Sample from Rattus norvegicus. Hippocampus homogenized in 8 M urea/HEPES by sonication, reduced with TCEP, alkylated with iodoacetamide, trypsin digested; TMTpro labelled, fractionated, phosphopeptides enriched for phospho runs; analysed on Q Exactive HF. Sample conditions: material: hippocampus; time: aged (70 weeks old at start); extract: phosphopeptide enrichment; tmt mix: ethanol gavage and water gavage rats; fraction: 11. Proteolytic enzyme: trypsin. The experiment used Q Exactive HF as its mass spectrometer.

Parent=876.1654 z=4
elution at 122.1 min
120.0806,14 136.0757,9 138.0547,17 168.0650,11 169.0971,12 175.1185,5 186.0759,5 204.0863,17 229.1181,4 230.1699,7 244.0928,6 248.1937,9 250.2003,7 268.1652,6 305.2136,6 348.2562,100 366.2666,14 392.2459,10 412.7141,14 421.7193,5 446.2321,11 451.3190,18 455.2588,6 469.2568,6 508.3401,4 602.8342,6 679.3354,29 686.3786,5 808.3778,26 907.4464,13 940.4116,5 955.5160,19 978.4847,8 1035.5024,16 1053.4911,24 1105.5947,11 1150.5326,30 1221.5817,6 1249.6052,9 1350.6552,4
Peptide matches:
1. [+304.2071]-SPS[+79.9663]QS[+79.9663]SLPAVVVETFSATVN[+0.9840]GAVEGSTTTGR (0.90)
Monoisotopic mass: 3500.6286 Da
Bond coverage: 10 of 30
From protein: Myc box-dependent-interacting protein 1 (Bin1, A0A8I5Y9B3)
Location: 332-362
Taxon: Rattus norvegicus
Neutral mass: 3500.632 Da
Stretches of unproven order: P2-A17, G25-G30
Marked peaks:
120.0806,14(imm. F) 136.0757,9(?) 138.0547,17(?) 168.0650,11(?) 169.0971,12(?) 175.1185,5(y1) 186.0759,5(?) 204.0863,17(?) 229.1181,4(?) 230.1699,7(?) 244.0928,6(int N[+0.9840]GA) 248.1937,9(?) 250.2003,7(?) 268.1652,6(int PAV) 305.2136,6(cleaved tag) 348.2562,100(?) 366.2666,14(?) 392.2459,10(b1) 412.7141,14(?) 421.7193,5(?) 446.2321,11(?) 451.3190,18(?) 455.2588,6(?) 469.2568,6(?) 508.3401,4(?) 602.8342,6(?) 679.3354,29(y7) 686.3786,5(b4-98) 808.3778,26(y8) 907.4464,13(y9) 940.4116,5(b6-98) 955.5160,19(?) 978.4847,8(y10) 1035.5024,16(y11) 1053.4911,24(b7-98) 1105.5947,11(?) 1150.5326,30(y12) 1221.5817,6(b9-98) 1249.6052,9(y13) 1350.6552,4(y14)